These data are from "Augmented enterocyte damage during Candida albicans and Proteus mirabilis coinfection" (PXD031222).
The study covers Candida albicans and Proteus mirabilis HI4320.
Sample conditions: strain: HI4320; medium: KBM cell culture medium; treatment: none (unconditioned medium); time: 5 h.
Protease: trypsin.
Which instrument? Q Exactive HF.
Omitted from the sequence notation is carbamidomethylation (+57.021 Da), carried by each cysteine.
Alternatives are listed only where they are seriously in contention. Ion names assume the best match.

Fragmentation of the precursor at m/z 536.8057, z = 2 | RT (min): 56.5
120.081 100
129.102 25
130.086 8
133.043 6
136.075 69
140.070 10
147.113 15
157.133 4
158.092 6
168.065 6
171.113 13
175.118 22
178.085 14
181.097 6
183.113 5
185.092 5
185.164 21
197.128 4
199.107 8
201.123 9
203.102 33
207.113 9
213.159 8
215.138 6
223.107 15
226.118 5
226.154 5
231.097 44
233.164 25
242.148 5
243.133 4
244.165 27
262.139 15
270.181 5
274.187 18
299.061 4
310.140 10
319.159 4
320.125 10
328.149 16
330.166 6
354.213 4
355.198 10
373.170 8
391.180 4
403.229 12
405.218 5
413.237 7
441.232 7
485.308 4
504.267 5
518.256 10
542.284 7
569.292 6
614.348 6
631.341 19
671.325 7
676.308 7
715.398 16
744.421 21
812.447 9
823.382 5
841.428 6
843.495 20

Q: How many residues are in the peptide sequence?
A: 9 residues in total.

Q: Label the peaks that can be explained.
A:
F immonium	120.08
y1-18	129.10
y1-17	130.09
y1	147.11
y2-18	226.15
a2	233.16
y2	244.17
internal PTE-18	310.14
internal PTE	328.15
y3-18	354.21
y3-17	355.20
internal LPTE	441.23
y4	485.31
internal PTEIQ	569.29
y5	614.35
y6	715.40
y7	812.45

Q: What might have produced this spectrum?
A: FLPTEIQPK
Estimated confidence: 99%
Further peaks fit a co-eluting peptide: TEVLIDEVR (2+, m/z 537.30): y1 175.12, b2 231.10, y2 274.19, b3 330.17, y3 403.23, y4 518.26, y5 631.34, y6 744.42, y7 843.50